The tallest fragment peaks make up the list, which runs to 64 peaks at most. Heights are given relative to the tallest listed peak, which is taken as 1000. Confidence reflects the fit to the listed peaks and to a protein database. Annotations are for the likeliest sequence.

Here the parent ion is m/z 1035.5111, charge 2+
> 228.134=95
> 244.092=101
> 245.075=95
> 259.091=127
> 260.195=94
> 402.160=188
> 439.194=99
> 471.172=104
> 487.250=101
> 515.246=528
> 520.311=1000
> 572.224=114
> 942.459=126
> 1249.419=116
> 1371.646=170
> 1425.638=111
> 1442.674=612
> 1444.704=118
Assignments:
y(2) 260.195
y(4) 520.311
y(8) 942.459
y(12) 1371.646
y(13) 1442.674
b(4) 402.160
b(5) 515.246
y(13)-NH3 1425.638
a(5) 487.250
int. NL 228.134
int. EN 244.092
Peptide: SAENLIASDLNGYSDPYLK
Estimated confidence: 0.90
Molecular formula: C91H140N22O33 | Calculated mass: 2068.9953 Da | Error: +6.0 ppm | Share of listed intensity explained: 80% | Cleavages seen: 7 of 18 | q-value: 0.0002 | From protein: Tricalbin-1 (TCB1, Q12466) | Organism: Saccharomyces cerevisiae | Precursor neutral mass: 2069.008 Da

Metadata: The biological source of the sample is Saccharomyces cerevisiae. Recorded for this sample: strain: BY4741; material: cells; genotype: ARD1-protein A tagged; treatment: bait Ard1p (NatA); extract: IgG affinity purification of translating ribosomes (sel-TRAP). The digestion used trypsin. Which instrument and fragmentation? Q Exactive and HCD.